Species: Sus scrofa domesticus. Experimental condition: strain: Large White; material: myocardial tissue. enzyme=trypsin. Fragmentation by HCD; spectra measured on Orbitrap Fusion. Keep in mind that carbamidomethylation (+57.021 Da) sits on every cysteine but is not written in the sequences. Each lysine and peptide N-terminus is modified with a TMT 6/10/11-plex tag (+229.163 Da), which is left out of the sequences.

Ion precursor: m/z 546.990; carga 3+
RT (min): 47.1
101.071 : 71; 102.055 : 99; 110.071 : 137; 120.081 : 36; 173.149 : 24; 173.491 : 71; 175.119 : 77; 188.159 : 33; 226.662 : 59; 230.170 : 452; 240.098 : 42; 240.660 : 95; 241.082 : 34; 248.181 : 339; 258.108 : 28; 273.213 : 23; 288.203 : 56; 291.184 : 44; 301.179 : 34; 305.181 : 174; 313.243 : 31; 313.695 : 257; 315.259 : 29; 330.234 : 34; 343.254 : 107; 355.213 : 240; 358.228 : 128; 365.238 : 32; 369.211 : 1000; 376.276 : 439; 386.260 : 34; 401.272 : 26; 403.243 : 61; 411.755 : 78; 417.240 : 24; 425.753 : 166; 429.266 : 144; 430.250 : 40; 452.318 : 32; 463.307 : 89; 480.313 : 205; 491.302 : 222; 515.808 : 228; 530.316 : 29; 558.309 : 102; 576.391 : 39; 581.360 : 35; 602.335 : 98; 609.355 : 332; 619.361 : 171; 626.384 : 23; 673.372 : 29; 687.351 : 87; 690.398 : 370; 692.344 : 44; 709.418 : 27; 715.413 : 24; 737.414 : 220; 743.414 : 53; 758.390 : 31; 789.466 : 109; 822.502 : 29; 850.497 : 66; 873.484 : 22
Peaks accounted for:
* 376.276 = y(1) +K
* 491.302 = y(2) +D
* 619.361 = y(3) +Q
* 690.398 = y(4) +A
* 789.466 = y(5) +V
* 515.808 = y(7)(2+) +QL
* 343.254 = b(1) +L
* 480.313 = b(2) +H
* 240.660 = b(2)(2+)
* 609.355 = b(3) +E
* 305.181 = b(3)(2+)
* 737.414 = b(4) +Q
* 369.211 = b(4)(2+)
* 850.497 = b(5) +L
* 425.753 = b(5)(2+)
* 602.335 = y(3)-NH3
* 301.179 = y(3)-H2O(2+)
* 673.372 = y(4)-NH3
* 417.240 = b(5)-NH3(2+)
* 315.259 = a(1)
* 452.318 = a(2)
* 581.360 = a(3)
* 709.418 = a(4)
* 822.502 = a(5)
* 240.098 = int(EQ-H2O)
* 258.108 = int(EQ)
* 101.071 = imm Q
* 102.055 = imm E
* 110.071 = imm H
* 230.170 = intact tag
Assignment: LHEQLVAQDK (confidence 99%)
PTMs: only the fixed ones | Calculated monoisotopic mass: 1637.9507 Da | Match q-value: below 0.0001